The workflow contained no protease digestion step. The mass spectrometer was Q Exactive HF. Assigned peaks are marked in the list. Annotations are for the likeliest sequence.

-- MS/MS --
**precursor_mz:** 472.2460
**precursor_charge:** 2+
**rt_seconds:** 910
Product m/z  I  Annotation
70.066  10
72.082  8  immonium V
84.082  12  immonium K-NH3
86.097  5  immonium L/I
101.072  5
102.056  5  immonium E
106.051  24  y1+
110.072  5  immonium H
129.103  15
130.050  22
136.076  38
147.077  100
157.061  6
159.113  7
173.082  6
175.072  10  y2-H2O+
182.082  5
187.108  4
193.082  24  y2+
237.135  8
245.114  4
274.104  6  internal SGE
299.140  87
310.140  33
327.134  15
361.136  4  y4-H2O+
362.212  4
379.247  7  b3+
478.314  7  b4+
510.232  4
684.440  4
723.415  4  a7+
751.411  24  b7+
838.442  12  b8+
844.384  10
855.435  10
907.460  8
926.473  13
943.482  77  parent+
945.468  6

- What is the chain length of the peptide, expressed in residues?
  Its length is 9 residues.

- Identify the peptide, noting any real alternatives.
  1. KLHVSGESS, 99%

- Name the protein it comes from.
  Zinc finger protein 814 (ZNF814, B7Z6K7), residues 162 to 170 (shared; other genes: 2).

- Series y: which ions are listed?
  y1 and y2.

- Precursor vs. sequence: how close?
  Theoretical m/z 472.2458; mass error +0.4 ppm.

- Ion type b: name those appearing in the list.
  b3, b4, b7 and b8.